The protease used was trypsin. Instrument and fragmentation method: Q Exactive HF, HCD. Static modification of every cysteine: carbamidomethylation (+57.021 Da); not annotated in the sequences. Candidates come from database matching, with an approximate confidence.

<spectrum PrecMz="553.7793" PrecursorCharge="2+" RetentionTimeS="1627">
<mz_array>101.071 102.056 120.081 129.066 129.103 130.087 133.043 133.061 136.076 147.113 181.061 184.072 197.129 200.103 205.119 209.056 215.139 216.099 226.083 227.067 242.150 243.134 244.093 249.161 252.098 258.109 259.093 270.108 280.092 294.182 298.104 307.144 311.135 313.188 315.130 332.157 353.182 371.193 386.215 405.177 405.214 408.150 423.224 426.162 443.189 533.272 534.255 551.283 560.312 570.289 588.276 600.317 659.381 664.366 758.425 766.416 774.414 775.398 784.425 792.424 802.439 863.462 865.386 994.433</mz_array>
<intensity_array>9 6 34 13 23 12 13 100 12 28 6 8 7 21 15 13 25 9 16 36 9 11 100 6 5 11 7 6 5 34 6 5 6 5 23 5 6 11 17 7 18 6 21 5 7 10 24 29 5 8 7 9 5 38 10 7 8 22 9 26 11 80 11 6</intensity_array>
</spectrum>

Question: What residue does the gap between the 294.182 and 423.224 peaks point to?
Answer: The residue mass of glutamate (E) is 129.043, which matches the gap of 129.042.

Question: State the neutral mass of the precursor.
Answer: The expression (m/z − 1.00728) × 2 evaluates to 1105.544 Da.

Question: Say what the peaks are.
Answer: 147.113 y1 +K | 294.182 y2 +F | 423.224 y3 +E | 551.283 y4 +Q | 664.366 y5 +I | 792.424 y6 +Q | 863.462 y7 +A | 244.093 b2 +DQ | 315.130 b3 +A | 443.189 b4 +Q | 129.103 y1-H2O | 130.087 y1-NH3 | 405.214 y3-H2O | 533.272 y4-H2O | 534.255 y4-NH3 | 774.414 y6-H2O | 775.398 y6-NH3 | 226.083 b2-H2O | 227.067 b2-NH3 | 298.104 b3-NH3 | 426.162 b4-NH3 | 216.099 a2 | 200.103 internal-QA | 242.150 internal-QI | 258.109 internal-QE | 313.188 internal-AQI | 353.182 internal-IQE-H2O | 371.193 internal-IQE | 405.177 internal-QEF | 101.071 imm Q | 102.056 imm E | 120.081 imm F

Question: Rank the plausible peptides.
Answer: DQAQIQEFK (very high, 99%)

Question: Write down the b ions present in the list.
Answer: b2, b3 and b4.

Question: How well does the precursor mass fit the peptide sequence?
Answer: Expected m/z 553.7775; deviation +3.3 ppm.